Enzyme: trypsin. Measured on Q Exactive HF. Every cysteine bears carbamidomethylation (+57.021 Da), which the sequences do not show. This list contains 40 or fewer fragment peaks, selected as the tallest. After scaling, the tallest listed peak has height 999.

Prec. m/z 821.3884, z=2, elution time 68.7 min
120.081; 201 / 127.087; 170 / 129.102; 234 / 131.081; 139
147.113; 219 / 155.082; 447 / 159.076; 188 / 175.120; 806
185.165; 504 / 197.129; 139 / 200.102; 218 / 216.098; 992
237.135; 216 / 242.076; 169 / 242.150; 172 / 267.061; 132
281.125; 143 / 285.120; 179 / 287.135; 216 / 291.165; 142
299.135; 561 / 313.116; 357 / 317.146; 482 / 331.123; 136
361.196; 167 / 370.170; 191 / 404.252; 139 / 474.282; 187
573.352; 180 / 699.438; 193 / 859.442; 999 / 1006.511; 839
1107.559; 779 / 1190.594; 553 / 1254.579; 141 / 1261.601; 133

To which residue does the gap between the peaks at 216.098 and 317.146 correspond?
That is a gap of 101.048, so it matches threonine (T) (residue mass 101.048).

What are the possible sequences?
TNTAM[Oxidation]TFGNDVLWR [confident]

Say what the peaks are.
  859.442 y7
  216.098 b2
  1006.511 y8
  175.120 y1
  1107.559 y9
  299.135 b3-H2O
  1190.594 y10-CH4SO
  317.146 b3
  287.135 NTA internal
  120.081 immonium F
  370.170 b4-H2O
  474.282 y3
  573.352 y4
  361.196 y2

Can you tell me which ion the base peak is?
m/z 859.442, ion y7, the last 7 residues (GNDVLWR), charge 1+.

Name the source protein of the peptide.
Demethylmenaquinone methyltransferase (menG, A0AAD3X311, Microbacterium maritypicum), residues 32 to 45; the same sequence is also encoded elsewhere (other genes: 1).